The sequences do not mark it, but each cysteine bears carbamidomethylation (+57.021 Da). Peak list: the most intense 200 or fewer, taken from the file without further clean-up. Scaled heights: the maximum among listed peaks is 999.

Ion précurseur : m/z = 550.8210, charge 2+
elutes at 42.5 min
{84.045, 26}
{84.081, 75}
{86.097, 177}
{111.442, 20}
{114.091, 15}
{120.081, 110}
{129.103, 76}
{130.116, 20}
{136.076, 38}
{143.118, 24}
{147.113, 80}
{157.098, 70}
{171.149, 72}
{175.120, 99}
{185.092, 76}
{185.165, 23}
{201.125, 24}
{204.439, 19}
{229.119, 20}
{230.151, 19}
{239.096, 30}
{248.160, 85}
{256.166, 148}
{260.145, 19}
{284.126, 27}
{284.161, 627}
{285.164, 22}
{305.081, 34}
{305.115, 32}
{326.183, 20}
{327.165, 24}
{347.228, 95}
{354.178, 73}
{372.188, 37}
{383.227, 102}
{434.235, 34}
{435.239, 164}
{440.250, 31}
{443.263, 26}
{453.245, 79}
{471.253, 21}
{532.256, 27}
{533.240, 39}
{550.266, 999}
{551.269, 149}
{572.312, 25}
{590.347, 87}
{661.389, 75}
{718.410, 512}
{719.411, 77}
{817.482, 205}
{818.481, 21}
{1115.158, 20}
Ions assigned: y1 at 147.11, y2 at 248.16, y3 at 347.23, y6 at 590.35, y7 at 661.39, y8 at 718.41, y9 at 817.48, b2 at 185.09, b3 at 284.16, b4 at 383.23, b5 at 440.25, y1-H2O at 129.10, y2-H2O at 230.15, a2 at 157.10, a3 at 256.17, internal-VT at 201.13, imm. K-NH3 at 84.08, b3 13C at 285.16, y8 13C at 719.41, y9 13C at 818.48
Best candidate: [Formyl]-GVVVGAGSVVTK
Estimated probability: 90%
Could also be: none
Monoisotopic mass: 1099.6237 Da
Precursor error: +3.4 ppm
Intensity explained: 50%
Backbone bonds with an ion: 8 of 11
Protein: Maltose/galactoside acetyltransferase domain-containing protein (SMACR_08658, A0A8S8ZKL0)
Location: 193-204
Observed mass: 1099.627 Da

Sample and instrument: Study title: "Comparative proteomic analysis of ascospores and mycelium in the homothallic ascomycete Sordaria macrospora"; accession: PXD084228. Material from Sordaria macrospora was analysed. Proteolysis: trypsin. Which instrument and fragmentation? Q Exactive HF and HCD.